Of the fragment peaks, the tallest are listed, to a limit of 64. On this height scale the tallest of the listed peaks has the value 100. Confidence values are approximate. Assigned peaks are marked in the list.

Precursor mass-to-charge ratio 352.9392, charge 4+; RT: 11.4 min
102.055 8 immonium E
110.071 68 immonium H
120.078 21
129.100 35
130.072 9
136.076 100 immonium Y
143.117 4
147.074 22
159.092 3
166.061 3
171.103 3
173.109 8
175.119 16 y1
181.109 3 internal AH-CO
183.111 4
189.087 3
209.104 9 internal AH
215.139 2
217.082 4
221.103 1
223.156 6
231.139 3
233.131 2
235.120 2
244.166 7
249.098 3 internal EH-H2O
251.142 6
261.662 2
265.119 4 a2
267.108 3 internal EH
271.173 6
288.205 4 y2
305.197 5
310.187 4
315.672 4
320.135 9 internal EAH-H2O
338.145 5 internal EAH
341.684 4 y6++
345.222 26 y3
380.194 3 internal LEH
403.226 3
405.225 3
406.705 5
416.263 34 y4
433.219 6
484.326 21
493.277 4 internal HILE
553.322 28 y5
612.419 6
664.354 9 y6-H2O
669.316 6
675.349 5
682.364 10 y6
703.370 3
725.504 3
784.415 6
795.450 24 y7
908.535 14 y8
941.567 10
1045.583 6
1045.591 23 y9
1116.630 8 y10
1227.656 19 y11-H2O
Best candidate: YEAHILEHAGIR
Chance of being right: 99%
Runners-up: nothing close
Modified residues: none
Calculated monoisotopic mass: 1407.7259 Da
Explained intensity: 63%
Cleavages seen: 10 of 11
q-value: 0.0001
Stretches of unproven order: Y1-E2

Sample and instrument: Enzyme used for proteolysis: trypsin.